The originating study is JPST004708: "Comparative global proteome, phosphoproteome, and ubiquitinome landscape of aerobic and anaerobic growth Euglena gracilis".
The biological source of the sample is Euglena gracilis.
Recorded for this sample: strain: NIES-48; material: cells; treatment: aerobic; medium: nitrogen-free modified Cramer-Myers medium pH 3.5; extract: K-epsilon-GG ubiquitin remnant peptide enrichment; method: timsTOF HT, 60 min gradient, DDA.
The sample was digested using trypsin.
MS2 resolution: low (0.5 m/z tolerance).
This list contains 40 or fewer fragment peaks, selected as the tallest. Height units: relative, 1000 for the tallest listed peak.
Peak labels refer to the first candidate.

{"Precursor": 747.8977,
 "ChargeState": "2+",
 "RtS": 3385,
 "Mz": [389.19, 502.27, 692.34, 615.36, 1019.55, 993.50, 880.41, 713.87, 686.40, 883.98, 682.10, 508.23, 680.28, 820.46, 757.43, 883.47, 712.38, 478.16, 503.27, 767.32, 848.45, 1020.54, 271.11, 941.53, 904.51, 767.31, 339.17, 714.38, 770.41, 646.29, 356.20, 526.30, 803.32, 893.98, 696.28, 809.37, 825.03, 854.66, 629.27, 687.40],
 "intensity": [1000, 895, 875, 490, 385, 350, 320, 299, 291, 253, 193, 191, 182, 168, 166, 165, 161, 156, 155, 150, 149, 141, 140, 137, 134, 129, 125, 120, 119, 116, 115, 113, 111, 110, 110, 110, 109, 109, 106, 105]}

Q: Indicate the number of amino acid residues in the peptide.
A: 13 residues in total.

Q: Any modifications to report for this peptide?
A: Yes; a diglycine remnant of ubiquitin on K11.

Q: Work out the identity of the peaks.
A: 389.19 [y3 +K[+114.0429]GA], 502.27 [y4 +L], 615.36 [y5 +I], 686.40 [y6 +A], 757.43 [y7 +A], 904.51 [y8 +F], 1019.55 [y9 +D], 809.37 [b7], 880.41 [b8 +A], 993.50 [b9 +I], 503.27 [y4+i], 687.40 [y6+i], 1020.54 [y9+i]

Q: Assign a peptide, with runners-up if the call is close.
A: ISFQDFAAILK[+114.0429]GA, 99%

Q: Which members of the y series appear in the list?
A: y3, y4, y5, y6, y7, y8 and y9.